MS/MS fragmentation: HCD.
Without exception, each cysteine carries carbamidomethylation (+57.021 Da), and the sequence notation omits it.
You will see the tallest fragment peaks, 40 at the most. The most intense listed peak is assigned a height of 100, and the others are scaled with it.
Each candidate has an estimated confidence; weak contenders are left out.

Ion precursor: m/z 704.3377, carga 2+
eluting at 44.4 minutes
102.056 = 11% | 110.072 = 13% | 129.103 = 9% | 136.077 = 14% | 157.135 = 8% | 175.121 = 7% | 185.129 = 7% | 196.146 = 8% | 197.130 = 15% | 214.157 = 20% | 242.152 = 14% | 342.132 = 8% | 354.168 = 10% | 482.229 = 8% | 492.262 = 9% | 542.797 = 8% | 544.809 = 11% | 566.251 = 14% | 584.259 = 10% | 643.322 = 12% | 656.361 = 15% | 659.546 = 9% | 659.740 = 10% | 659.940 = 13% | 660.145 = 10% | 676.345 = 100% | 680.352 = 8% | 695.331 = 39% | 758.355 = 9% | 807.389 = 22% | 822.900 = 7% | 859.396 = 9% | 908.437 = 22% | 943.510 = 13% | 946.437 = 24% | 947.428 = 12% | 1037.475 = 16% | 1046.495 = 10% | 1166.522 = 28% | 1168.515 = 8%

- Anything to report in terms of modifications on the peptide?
  No.

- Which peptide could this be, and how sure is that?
  QLEETMPSPYGR
Confidence in the match: secure, 99%
Also possible: none found

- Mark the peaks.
    102.056 immonium E
  136.077 immonium Y
  175.121 y(1)
  214.157 a(2)
  242.152 b(2)
  354.168 b(3)-NH3
  482.229 b(4)-H2O
  492.262 y(4)
  584.259 b(5)-NH3
  676.345 y(6)
  695.331 prec-H2O^2
  807.389 y(7)
  908.437 y(8)
  1037.475 y(9)
  1166.522 y(10)

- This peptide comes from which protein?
  DNA topoisomerase 2-beta (TOP2B, Q02880), residues 1229 to 1240.

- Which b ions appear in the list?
  b2.

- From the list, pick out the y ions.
  y1, y4, y6, y7, y8, y9 and y10.

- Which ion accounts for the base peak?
  Peak at m/z 676.345, assigned y(6): the last 6 residues (PSPYGR), charge 1+.